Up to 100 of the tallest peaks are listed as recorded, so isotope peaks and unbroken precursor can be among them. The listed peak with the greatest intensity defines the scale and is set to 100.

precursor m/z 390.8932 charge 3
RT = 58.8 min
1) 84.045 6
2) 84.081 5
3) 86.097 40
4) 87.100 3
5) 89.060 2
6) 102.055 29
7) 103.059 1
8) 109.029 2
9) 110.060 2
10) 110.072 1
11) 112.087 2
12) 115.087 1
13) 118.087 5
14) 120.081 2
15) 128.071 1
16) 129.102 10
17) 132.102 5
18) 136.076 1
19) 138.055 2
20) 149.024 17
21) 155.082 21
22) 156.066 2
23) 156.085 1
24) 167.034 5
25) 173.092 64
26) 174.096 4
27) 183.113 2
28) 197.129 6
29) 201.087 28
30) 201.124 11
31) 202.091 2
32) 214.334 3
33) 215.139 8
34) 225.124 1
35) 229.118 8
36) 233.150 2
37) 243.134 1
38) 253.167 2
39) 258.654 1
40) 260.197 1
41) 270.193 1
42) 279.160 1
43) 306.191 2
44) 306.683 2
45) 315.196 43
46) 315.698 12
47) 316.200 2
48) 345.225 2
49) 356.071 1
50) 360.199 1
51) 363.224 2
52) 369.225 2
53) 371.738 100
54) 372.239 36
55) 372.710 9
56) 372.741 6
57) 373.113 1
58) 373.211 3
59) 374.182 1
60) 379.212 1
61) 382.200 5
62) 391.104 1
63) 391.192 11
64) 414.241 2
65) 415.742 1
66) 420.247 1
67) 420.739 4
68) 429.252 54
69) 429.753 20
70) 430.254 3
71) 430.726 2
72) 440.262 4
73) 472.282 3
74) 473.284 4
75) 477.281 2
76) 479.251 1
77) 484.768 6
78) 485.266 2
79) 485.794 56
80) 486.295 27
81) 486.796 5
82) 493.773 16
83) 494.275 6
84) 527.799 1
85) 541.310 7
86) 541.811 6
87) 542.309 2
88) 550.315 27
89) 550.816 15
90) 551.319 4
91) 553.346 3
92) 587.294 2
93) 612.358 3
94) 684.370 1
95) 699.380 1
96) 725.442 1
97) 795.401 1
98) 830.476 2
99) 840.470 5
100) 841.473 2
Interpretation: AEIDLRQGRL
ID confidence: secure, 99%
Could also be: nothing close
Precursor error: +5.2 ppm; Intensity explained: 78%; Bond coverage: 8 of 9; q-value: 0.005; Organism: Homo sapiens; Precursor neutral mass: 1169.658 Da; Stretches of unproven order: G8-R9
Annotated peaks:
mz,ion
84.045,immonium E-H2O
86.097,immonium L/I
87.100,immonium L/I 13C
102.055,immonium E
103.059,immonium E 13C
112.087,immonium R-NH3
132.102,y1
173.092,a2
174.096,a2 13C
201.087,b2
201.124,internal-ID-CO
202.091,b2 13C
215.139,internal-EI-CO
225.124,internal-EI-H2O
229.118,internal-ID
243.134,internal-EI
270.193,y2-H2O
306.683,y5-NH3++
315.196,y5++
315.698,y5++ 13C
316.200,y5++ 13C2
345.225,y3
363.224,y6-NH3++
371.738,y6++
372.239,y6++ 13C
372.741,y6++ 13C2
420.247,y7-H2O++
420.739,y7-NH3++
429.252,y7++
429.753,y7++ 13C
430.254,y7++ 13C2
473.284,y4
477.281,y8-NH3++
485.794,y8++
486.295,y8++ 13C
486.796,y8++ 13C2
541.310,y9-H2O++
541.811,y9-H2O++ 13C
542.309,y9-H2O++ 13C2
550.315,y9++
550.816,y9++ 13C
551.319,y9++ 13C2
612.358,y5-NH3
725.442,y6-NH3
840.470,y7-NH3
841.473,y7-NH3 13C

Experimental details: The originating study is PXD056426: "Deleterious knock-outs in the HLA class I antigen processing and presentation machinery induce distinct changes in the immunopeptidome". The sample was obtained from Homo sapiens. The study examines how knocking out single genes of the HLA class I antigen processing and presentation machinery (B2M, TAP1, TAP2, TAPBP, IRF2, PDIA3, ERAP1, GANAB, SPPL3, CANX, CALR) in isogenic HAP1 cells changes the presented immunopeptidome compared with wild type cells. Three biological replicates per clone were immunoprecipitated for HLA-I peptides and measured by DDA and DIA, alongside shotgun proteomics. Experimental condition: strain: HAP1; material: cultured cells; extract: HLA class I immunopeptides (W6/32 immunoprecipitation). The samples were not digested with a protease. Run on Q Exactive HF, fragmented with HCD.